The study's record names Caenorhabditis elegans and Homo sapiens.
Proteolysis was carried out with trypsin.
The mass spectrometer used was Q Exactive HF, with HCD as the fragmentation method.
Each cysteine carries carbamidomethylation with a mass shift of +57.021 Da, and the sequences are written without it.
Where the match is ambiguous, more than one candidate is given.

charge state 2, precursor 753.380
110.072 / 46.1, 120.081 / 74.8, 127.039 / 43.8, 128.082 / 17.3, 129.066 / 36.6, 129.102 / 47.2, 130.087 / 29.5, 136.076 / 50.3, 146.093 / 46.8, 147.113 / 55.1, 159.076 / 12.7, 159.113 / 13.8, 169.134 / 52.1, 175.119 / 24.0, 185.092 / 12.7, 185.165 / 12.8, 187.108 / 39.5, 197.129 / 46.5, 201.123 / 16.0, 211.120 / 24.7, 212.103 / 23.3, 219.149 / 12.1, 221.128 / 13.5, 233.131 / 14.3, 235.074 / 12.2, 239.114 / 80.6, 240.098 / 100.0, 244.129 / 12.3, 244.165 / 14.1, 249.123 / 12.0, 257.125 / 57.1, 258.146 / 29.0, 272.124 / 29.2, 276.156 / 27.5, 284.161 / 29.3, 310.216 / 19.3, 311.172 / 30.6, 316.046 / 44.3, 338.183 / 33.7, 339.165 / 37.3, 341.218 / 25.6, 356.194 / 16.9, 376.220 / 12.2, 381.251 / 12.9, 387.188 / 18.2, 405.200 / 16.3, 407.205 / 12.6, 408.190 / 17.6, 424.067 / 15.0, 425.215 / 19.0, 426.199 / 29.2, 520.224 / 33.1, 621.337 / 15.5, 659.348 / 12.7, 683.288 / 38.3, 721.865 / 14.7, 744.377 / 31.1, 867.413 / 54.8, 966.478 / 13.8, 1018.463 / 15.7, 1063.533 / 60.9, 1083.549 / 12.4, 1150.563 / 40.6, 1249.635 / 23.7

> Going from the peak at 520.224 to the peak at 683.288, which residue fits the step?
For a gap of 163.064, the match is tyrosine (Y), with residue mass 163.063.

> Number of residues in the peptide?
It contains 13 residues.

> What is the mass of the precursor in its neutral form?
In daltons, 1504.745, from (m/z − 1.00728) × 2.

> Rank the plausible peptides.
QQVSPVIAYDEEK - confident

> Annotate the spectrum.
ion	m/z
y1-H2O	129.10
y1-NH3	130.09
imm. Y	136.08
y1	147.11
int(VS-CO)	159.11
int(PV-CO)	169.13
int(SP)	185.09
int(VS)	187.11
int(PV)	197.13
b2-H2O	239.11
b2-NH3	240.10
b2	257.13
y2-H2O	258.15
y2	276.16
int(VSP)	284.16
int(PVI)	310.22
b3-H2O	338.18
b3-NH3	339.17
b3	356.19
int(PVIA)	381.25
y3-H2O	387.19
y3	405.20
b4-H2O	425.22
b4-NH3	426.20
y4	520.22
b6-H2O	621.34
y5	683.29
precursor-H2O 2+	744.38
y7	867.41
y8	966.48
y9	1063.53
b10-H2O	1083.55
y10	1150.56
y11	1249.64

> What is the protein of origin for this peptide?
Alpha-mannosidase (aman-2, Q2PJ74, Caenorhabditis elegans), residues 681 to 693.

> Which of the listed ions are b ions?
b2 and b3.

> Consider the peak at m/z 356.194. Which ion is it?
The peak at m/z 356.194 is b3: the first 3 residues (QQV), charge 1+.